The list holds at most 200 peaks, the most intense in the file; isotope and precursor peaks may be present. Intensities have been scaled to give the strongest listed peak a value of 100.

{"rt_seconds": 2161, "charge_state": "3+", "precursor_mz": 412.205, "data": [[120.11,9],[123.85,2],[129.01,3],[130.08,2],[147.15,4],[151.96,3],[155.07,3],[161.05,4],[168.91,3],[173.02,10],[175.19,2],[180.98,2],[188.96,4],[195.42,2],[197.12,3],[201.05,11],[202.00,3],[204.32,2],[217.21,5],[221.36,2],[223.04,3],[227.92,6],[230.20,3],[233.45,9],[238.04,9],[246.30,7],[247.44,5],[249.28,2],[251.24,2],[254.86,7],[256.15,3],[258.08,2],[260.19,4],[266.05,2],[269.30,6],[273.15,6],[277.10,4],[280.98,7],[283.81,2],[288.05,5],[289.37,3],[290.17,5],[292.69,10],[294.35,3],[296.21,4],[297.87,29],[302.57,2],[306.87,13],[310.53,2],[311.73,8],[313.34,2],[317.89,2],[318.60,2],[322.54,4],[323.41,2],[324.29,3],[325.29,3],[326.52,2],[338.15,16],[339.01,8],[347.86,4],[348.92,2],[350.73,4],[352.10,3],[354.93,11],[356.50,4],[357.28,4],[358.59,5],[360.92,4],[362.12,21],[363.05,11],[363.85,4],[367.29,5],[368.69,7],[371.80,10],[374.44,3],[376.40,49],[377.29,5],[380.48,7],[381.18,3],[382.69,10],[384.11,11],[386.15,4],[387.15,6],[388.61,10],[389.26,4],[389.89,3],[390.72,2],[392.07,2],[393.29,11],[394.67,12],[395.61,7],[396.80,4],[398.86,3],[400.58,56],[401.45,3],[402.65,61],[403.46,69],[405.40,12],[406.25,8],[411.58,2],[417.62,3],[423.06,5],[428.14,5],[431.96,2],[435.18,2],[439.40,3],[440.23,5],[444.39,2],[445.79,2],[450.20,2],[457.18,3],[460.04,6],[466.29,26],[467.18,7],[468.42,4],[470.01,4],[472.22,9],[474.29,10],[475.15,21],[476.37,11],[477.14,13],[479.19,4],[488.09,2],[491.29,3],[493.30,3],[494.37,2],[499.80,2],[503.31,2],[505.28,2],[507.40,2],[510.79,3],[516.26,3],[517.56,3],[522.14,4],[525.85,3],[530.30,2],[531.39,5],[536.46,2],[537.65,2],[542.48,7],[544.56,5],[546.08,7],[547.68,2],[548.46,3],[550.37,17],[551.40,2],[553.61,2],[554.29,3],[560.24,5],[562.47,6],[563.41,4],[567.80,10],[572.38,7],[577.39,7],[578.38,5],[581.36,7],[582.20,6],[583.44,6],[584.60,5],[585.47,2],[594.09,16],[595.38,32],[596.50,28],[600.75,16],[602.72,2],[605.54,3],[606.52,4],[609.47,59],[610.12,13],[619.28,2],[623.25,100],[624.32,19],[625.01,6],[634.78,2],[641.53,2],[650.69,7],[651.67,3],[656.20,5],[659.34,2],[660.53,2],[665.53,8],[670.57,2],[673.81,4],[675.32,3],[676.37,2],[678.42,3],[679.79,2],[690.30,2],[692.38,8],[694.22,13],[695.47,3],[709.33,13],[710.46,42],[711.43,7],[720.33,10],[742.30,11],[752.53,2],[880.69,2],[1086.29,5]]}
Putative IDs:
  YQSFNEYRK [60%]
  QNHLFEQYR [15%]
More than one sequence is compatible with the scan.
Fragment ions, assuming the first: b6-H2O++ 376.40; y4+ 595.38; y3+ 466.29; b3-NH3+ 362.12; y5+ 709.33; imm. F 120.11; y7++ 472.22; y3+ isotope 467.18; y1+ 147.15

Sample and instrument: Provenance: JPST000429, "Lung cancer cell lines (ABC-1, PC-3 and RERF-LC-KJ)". The specimen is from Homo sapiens. Sample details: strain: RERF-LC-KJ; material: cells; health: lung adenocarcinoma. The protein sample was treated with trypsin for digestion. The measurements used LTQ Orbitrap as the mass spectrometer and CID for fragmentation. Fragment m/z values are accurate only to about 0.5.